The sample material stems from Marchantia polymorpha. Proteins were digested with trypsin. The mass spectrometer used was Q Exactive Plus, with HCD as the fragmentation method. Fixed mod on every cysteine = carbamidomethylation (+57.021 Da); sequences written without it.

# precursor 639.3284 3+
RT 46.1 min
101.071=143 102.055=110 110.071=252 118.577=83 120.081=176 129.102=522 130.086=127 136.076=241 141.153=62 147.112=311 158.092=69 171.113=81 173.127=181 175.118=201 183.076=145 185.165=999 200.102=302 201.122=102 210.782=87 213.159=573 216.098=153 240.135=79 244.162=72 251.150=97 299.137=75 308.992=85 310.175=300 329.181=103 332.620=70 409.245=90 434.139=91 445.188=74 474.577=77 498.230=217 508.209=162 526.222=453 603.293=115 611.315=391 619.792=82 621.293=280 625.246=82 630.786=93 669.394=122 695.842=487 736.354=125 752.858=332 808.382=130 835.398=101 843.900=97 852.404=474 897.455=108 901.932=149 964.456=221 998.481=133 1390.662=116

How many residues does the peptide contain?
The peptide is 17 residues long.

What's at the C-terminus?
That is lysine (K).

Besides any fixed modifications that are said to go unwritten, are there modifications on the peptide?
No.

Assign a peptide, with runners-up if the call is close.
IVAQNPTGHTCTVQVYK, 99%

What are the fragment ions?
101.071 = immonium Q; 110.071 = immonium H; 129.102 = y1-H2O; 130.086 = y1-NH3; 136.076 = immonium Y; 147.112 = y1; 171.113 = internal VA; 173.127 = internal TV-CO; 185.165 = a2; 200.102 = internal AQ; 201.122 = internal TV; 213.159 = b2; 310.175 = y2; 329.181 = internal TVQ; 409.245 = y3; 695.842 = y12++; 752.858 = y13++; 808.382 = y14-NH3++; 843.900 = y15-NH3++; 852.404 = y15++; 897.455 = y7; 901.932 = y16++; 998.481 = y8; 1390.662 = y12

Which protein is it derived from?
Uncharacterized protein (AXG93_399s1250, A0A176WL04), residues 1429 to 1445.

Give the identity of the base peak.
m/z 185.165 is identified as a2, representing the first 2 residues (IV), charge 1+, minus CO.

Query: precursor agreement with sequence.
The mass error is +0.6 ppm, as the calculated m/z is 639.3280.

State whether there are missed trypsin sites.
Zero.